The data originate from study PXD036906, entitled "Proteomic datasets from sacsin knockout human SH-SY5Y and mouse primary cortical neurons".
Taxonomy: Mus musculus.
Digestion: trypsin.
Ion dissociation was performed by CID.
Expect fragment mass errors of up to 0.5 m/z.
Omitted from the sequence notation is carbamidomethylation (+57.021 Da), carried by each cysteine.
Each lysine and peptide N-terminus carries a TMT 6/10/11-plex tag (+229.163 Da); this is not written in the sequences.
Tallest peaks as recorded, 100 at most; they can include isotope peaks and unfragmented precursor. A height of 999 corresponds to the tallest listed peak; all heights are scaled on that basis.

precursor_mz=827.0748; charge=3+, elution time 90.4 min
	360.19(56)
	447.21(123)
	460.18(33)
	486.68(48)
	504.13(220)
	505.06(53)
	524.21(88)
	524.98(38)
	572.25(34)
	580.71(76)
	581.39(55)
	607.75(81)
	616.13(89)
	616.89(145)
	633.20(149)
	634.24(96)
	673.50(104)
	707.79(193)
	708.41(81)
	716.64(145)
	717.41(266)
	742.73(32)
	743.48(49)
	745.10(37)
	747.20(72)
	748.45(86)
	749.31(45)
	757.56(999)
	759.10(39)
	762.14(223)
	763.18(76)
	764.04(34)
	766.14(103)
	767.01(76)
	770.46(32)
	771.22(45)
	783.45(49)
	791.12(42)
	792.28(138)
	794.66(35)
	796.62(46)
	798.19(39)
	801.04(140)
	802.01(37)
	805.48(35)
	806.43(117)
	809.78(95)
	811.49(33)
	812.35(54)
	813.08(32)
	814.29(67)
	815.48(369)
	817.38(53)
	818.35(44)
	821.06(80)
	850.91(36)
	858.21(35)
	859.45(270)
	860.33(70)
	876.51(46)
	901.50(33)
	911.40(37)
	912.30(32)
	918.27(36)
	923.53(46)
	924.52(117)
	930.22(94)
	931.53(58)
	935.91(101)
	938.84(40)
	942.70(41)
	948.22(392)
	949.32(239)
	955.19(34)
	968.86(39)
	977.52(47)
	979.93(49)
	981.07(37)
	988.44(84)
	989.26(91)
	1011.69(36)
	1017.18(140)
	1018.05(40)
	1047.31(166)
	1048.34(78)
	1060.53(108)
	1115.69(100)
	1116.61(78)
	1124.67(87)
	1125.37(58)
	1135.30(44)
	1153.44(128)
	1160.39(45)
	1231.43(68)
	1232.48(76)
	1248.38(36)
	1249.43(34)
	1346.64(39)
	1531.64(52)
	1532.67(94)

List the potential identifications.
1. VMSSIGNELANSVWEEGSQGR (confidence 99%)

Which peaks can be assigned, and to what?
y3+ at 360.19; y4+ at 447.21; b2+ at 460.18; y5+ at 504.13; y5+ 13C at 505.06; y9++ or b8++ at 524.21; y6+ at 633.20; b11++ at 673.50; b12-H2O++ or y13-H2O++ at 707.79; y13++ or b12++ at 716.64; b5+ at 747.20; b13-H2O++ at 757.56; y7+ at 762.14; y7+ 13C at 763.18; b13++ at 766.14; parent-H2O+++ at 821.06; b14++ at 859.45; b7+ at 918.27; y8-H2O+ at 930.22; y8+ at 948.22; y8+ 13C at 949.32; b16++ at 988.44; b17++ at 1017.18; y9+ at 1047.31; y9+ 13C at 1048.34; b18++ at 1060.53; b19++ at 1124.67; b20++ at 1153.44; b9+ at 1160.39; y11+ at 1248.38; y11+ 13C at 1249.43; b13+ at 1531.64

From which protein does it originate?
Arf-GAP with GTPase, ANK repeat and PH domain-containing protein 1 (Agap1, Q8BXK8), residues 676 to 696.

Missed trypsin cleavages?
Zero.

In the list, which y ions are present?
y3, y4, y5, y6, y7, y8, y9 and y11.

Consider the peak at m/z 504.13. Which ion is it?
At m/z 504.13: y5+, corresponding to the last 5 residues (GSQGR), charge 1+.